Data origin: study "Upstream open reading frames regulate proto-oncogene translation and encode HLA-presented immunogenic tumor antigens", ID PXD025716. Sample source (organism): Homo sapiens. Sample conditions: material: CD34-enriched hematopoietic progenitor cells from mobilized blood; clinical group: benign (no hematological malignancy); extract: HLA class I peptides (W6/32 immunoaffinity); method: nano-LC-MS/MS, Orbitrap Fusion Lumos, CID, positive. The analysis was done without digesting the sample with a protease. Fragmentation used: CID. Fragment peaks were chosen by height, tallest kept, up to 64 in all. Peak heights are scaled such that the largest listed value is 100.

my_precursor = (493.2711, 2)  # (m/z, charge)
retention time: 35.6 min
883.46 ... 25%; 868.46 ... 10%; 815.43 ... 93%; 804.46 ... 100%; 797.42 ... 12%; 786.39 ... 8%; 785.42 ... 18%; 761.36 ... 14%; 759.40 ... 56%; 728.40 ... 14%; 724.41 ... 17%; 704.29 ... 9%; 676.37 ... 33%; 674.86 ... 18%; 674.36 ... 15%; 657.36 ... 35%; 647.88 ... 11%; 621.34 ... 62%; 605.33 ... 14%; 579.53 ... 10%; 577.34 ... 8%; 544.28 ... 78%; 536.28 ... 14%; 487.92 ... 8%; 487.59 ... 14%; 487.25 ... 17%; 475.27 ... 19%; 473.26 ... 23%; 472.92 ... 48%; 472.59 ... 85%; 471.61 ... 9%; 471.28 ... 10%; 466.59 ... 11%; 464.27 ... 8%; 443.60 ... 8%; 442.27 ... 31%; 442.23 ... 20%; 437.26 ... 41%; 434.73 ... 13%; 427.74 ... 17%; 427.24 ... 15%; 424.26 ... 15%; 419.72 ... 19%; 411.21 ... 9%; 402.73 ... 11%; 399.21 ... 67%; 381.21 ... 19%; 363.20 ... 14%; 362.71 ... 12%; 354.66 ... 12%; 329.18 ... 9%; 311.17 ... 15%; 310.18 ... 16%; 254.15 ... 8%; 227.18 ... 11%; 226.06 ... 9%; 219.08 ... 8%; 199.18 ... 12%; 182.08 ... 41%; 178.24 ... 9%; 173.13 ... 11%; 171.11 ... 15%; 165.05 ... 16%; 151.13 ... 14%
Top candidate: VASAIYAKY - very strong
Precursor mass error: -0.4 ppm
Bonds covered: 7 of 8
Species: Homo sapiens
Precursor neutral mass: 984.528 Da
Assigned peaks: b8 at 804.46; y7 at 815.43; y4 at 544.28; y7-H2O^2 at 399.21; y1 at 182.08; y5 at 657.36; b7 at 676.37; b5 at 442.27; y3 at 381.21; y2 at 310.18; b5-H2O at 424.26; b4-H2O at 311.17; b2 at 171.11; y6 at 728.40; b6 at 605.33; y3-H2O at 363.20; y8-H2O^2 at 434.73; y7-H2O at 797.42; b8^2 at 402.73; y8-H2O at 868.46; b4 at 329.18; a6 at 577.34